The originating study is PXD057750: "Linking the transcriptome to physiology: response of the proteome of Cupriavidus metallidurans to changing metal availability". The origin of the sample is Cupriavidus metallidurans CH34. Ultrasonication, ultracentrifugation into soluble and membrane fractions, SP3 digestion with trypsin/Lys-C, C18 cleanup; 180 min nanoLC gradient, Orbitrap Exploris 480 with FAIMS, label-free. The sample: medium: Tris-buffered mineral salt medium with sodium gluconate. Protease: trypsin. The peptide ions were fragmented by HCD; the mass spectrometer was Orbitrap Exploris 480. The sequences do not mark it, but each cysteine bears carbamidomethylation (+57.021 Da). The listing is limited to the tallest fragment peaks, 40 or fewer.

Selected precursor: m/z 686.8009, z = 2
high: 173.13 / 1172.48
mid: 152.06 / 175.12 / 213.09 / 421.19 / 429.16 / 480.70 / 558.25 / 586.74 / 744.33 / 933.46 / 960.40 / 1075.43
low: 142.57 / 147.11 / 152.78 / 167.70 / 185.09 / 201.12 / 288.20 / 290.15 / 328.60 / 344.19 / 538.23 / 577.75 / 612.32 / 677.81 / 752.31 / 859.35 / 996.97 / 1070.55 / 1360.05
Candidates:
- TVPDTDWHMDR, probability 99%
Mods: none
Formula: C58H85N17O20S
Matched intensity: 77%
Bonds covered: 9 of 10
Species: Cupriavidus metallidurans
Precursor neutral mass: 1371.587 Da
Residues the ladder does not order: T1-V2
Labelled peaks: 173.13 a2; 175.12 y1; 185.09 int(PD-CO); 201.12 b2; 213.09 int(PD); 290.15 y2; 421.19 y3; 429.16 int(PDTD); 480.70 y7²⁺; 558.25 y4; 577.75 y9-H2O²⁺; 586.74 y9²⁺; 744.33 y5; 859.35 y6; 960.40 y7; 1075.43 y8; 1172.48 y9